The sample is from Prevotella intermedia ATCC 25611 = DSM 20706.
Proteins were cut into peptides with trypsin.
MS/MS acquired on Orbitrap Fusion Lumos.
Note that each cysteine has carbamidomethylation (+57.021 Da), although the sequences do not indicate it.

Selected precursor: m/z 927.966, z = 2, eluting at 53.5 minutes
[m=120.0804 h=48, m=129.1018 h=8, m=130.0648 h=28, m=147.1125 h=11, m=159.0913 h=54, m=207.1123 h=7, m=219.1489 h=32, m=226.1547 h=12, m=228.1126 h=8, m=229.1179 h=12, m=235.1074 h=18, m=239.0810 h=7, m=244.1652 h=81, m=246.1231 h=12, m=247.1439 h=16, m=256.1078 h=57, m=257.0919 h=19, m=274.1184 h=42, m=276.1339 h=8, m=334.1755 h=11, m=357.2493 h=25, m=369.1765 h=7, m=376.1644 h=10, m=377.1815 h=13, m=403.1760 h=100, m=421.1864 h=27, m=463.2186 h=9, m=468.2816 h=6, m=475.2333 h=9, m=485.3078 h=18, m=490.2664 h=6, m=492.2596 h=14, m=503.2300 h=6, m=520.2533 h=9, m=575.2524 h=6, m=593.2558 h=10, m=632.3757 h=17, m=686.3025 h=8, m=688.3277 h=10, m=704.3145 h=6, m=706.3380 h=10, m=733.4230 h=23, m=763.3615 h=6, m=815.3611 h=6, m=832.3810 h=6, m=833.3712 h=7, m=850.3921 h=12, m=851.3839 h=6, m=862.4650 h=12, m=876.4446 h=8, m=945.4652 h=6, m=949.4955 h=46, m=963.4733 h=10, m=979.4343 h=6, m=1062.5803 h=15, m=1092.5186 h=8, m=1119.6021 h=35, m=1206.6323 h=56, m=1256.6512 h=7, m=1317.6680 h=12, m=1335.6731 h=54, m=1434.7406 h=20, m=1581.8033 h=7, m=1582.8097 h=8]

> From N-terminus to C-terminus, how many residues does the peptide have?
It has 16 residues.

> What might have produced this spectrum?
WSFVESGLSETFQLPK [0.99]

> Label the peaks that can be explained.
m/z 120.0804: imm. F
m/z 129.1018: y1-18
m/z 147.1125: y1
m/z 159.0913: imm. W
m/z 207.1123: int. SF-28
m/z 219.1489: int. FV-28
m/z 226.1547: y2-18
m/z 229.1179: int. VE
m/z 235.1074: int. SF
m/z 244.1652: y2
m/z 246.1231: a2
m/z 247.1439: int. FV
m/z 256.1078: b2-18
m/z 274.1184: b2
m/z 276.1339: int. FQ
m/z 334.1755: int. SFV
m/z 357.2493: y3
m/z 377.1815: int. TFQ
m/z 403.1760: b3-18
m/z 421.1864: b3
m/z 463.2186: int. SFVE
m/z 468.2816: y4-17
m/z 485.3078: y4
m/z 490.2664: int. TFQL
m/z 492.2596: a4
m/z 520.2533: b4
m/z 632.3757: y5
m/z 733.4230: y6
m/z 862.4650: y7
m/z 949.4955: y8
m/z 1062.5803: y9
m/z 1119.6021: y10
m/z 1206.6323: y11
m/z 1317.6680: y12-18
m/z 1335.6731: y12
m/z 1434.7406: y13
m/z 1581.8033: y14
m/z 1582.8097: y14 iso1

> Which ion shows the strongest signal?
The peak at m/z 403.1760 is assigned to b3-18, which represents the first 3 residues (WSF), charge 1+ after loss of water.

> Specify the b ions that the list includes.
b2, b3 and b4.